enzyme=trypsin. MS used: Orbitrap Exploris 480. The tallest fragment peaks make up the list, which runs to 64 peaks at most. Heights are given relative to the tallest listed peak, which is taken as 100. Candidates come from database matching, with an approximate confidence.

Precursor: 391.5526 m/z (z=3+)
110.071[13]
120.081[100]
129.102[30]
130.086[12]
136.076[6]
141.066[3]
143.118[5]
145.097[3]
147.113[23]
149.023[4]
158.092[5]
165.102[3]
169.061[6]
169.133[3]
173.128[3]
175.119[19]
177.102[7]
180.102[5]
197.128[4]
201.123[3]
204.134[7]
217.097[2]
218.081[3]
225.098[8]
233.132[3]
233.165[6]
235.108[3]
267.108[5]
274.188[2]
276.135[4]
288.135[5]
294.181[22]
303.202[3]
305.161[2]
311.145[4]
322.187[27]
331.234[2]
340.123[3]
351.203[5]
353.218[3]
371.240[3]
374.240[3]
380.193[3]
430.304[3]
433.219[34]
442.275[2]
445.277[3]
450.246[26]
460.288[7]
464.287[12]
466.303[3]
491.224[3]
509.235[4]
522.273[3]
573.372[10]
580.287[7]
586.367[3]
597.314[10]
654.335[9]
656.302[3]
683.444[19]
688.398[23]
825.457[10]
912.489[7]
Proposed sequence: FISHDLSVVR
Match confidence: 0.99
Lower-ranked matches: none in contention
Mods: none
Backbone bonds with an ion: 7 of 9
Termini: one end was not made by the enzyme
Peaks accounted for:
Imm-F	120.081
y6	688.398
y1	175.119
Imm-H	110.071
y7	825.457
y5	573.372
y8	912.489
y4	460.288
a2	233.165
y1-NH3	158.092
int. SHD	340.123
y4-H2O	442.275
y2	274.188